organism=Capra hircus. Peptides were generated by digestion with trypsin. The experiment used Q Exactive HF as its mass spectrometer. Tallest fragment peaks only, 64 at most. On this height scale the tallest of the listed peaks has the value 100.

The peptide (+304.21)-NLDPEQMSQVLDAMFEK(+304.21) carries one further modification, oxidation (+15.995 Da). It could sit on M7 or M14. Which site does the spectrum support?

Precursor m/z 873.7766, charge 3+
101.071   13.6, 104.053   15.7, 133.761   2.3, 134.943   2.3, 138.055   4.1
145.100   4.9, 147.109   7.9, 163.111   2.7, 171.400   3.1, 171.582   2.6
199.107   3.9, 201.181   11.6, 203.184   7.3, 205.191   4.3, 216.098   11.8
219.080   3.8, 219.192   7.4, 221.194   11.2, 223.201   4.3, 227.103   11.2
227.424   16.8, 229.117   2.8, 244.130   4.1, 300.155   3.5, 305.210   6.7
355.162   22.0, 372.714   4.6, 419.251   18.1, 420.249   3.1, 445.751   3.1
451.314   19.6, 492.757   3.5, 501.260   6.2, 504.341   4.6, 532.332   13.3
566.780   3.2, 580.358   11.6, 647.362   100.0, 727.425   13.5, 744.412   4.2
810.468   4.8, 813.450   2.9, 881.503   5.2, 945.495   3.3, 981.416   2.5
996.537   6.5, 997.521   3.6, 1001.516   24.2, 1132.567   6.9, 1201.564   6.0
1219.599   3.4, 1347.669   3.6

M14, not M7, is consistent with b7 at 1132.567, b8 at 1219.599 and b9 at 1347.669. Position of the modification: M14. Written out: (+304.21)-NLDPEQMSQVLDAM(+15.99)FEK(+304.21).

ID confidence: 99%
Fragment annotation:
647.362: b3
1001.516: b6
355.162: internal-PEQ
451.314: y1
419.251: b1
104.053: M immonium
101.071: Q immonium
727.425: y3
532.332: b2
216.098: internal-SQ
580.358: y2
227.103: internal-PE
1132.567: b7
305.210: cleaved tag
1201.564: b8-H2O
881.503: y5-CH4SO
504.341: a2
744.412: b4
199.107: internal-PE-CO
219.080: internal-MS
1347.669: b9
300.155: internal-LDA
1219.599: b8
945.495: y5
229.117: internal-LD